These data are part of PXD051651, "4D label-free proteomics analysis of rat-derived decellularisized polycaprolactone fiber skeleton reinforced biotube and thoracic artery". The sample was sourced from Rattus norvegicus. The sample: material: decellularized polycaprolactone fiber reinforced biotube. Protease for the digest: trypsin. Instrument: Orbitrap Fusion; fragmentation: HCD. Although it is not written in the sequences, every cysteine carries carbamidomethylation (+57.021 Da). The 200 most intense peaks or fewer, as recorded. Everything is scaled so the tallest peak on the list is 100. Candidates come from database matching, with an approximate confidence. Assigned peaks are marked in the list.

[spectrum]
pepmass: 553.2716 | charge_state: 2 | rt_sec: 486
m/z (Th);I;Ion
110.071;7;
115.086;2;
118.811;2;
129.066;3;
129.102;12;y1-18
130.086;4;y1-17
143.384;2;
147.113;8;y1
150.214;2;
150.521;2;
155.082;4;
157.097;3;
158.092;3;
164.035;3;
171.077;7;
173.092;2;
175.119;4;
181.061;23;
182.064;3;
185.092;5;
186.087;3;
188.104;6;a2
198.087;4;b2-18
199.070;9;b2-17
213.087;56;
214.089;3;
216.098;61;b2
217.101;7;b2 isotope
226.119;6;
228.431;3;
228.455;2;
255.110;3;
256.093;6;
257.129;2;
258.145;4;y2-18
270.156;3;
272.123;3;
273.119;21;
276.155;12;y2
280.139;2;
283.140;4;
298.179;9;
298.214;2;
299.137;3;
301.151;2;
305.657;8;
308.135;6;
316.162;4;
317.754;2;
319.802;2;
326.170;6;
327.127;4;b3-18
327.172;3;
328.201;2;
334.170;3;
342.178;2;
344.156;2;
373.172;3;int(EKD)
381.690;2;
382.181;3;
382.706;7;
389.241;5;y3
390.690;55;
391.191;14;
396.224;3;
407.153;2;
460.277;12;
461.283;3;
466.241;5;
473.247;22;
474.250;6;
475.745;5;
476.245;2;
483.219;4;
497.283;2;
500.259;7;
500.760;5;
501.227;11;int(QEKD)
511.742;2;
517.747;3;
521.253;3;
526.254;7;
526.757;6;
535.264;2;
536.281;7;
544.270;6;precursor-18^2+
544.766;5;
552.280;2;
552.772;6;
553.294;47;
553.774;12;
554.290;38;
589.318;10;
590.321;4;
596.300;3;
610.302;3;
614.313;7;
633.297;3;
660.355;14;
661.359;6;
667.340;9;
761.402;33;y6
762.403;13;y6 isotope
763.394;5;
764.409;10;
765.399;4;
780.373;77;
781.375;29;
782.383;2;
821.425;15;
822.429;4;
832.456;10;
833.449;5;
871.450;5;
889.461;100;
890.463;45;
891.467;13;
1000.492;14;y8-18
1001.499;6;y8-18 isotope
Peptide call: SQEKDELEK
Confidence: 0.98
Modifications: none
Calculated mass: 1104.5299 Da
Precursor mass error: -1.1 ppm
Matched intensity: 19%
Cleavages seen: 5 of 8
Measured neutral mass: 1104.529 Da
Stretches of unproven order: S1-Q2, K4-E6